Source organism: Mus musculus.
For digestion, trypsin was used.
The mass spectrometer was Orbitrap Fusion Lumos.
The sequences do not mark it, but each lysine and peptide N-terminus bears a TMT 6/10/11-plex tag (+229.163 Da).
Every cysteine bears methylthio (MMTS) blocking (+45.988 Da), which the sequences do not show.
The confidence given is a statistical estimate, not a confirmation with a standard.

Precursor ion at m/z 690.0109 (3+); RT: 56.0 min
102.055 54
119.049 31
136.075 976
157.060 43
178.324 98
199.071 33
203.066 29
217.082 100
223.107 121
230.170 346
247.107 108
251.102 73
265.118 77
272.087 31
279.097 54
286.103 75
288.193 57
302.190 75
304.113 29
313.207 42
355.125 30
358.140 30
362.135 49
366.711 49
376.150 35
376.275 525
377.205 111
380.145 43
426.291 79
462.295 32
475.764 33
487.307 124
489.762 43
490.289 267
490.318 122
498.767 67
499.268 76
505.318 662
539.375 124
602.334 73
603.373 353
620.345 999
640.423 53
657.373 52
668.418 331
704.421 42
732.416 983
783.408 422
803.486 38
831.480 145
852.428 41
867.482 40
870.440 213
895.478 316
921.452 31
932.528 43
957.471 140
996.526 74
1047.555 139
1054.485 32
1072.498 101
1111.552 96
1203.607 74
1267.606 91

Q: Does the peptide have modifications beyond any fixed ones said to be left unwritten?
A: Yes, it has oxidation on M1.

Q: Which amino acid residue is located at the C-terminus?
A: Lysine, i.e. K.

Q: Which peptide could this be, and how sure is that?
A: M(+15.99)LLEYTDSSYDEK
P(correct): 0.99

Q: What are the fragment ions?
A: imm(E) = 102.06 | imm(Y) = 136.08 | int TD-H2O = 199.07 | int DS = 203.07 | int TD = 217.08 | int SY-CO = 223.11 | tag ion = 230.17 | int YT-H2O = 247.11 | int SY = 251.10 | int YT = 265.12 | int YD = 279.10 | int TDS-H2O = 286.10 | int TDS = 304.11 | int YTD-H2O = 362.14 | y1 = 376.28 | b1 = 377.21 | int YTD = 380.15 | b2-CH4SO = 426.29 | a2 = 462.30 | y2-H2O = 487.31 | b2 = 490.29 | y2 = 505.32 | b3-CH4SO = 539.38 | y3-H2O = 602.33 | b3 = 603.37 | y3 = 620.35 | b4-CH4SO = 668.42 | a4 = 704.42 | b4 = 732.42 | y4 = 783.41 | b5-CH4SO = 831.48 | y5-H2O = 852.43 | a5 = 867.48 | y5 = 870.44 | b5 = 895.48 | b6-CH4SO = 932.53 | y6 = 957.47 | b6 = 996.53 | b7-CH4SO = 1047.56 | y7-H2O = 1054.49 | y7 = 1072.50 | b7 = 1111.55 | b9-H2O = 1267.61

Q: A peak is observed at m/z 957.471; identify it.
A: The annotation at m/z 957.471 is y6, which stands for the last 6 residues (SSYDEK), charge 1+.